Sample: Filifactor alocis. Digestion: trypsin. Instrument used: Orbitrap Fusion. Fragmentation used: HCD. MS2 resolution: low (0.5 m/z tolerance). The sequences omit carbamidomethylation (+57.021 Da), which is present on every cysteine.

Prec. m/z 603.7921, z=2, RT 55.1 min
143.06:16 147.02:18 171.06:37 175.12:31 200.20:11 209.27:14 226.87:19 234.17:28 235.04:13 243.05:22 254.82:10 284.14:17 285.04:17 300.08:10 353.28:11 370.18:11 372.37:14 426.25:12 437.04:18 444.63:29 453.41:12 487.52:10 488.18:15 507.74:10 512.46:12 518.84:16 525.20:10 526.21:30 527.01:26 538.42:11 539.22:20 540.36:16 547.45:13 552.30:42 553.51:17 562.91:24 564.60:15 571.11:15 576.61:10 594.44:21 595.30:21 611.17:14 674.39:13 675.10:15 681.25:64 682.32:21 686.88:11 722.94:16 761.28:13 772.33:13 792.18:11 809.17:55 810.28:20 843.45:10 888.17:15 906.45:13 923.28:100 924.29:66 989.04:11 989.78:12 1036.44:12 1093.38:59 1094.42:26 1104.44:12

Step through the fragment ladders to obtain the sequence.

With m/z 603.7921 and charge 2+, the precursor has a neutral mass of 1205.570 Da.

y series from the C-terminal end, starting value H2O + H+ (19.018):
y1 175.12: +156.10 = R
y3 437.04: +261.92 = maybe D + F, or D + M(+15.99), or M + M, or V + Y; order not shown
y4 552.30: +115.26 = D
y5 681.25: +128.95 = E
y6 809.17: +127.92 = K/Q
y7 923.28: +114.11 = N
y8 1036.44: +113.16 = L/I
y9 1093.38: +56.94 = G
Last y ion to whole peptide (MH+): 113.20 = L/I

b ladder (N-terminus first), start = proton (1.007):
b2 171.06: +170.05 = maybe A + V, or G + L/I; order not shown
b3 284.14: +113.08 = L/I
b5 526.21: +242.07 = maybe E + L/I, or K/Q + N; order not shown

That gives LGLN(K/Q)ED[261.92]R; these steps do not settle the rest. L stands for leucine or isoleucine, which have the same mass.

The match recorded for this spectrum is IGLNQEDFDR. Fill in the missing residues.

Gap 261.92 -> FD (262.095)
Total: 1205.568 Da calculated, 1205.570 Da from the precursor.

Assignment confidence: near certain
Explained peaks:
143.06: a2+
171.06: b2+
175.12: y1+
284.14: b3+
370.18: a4+
437.04: y3+
518.84: y8++
526.21: b5+
552.30: y4+
681.25: y5+
682.32: y5+ isotope
809.17: y6+
810.28: y6+ isotope
923.28: y7+
924.29: y7+ isotope
1036.44: y8+
1093.38: y9+
1094.42: y9+ isotope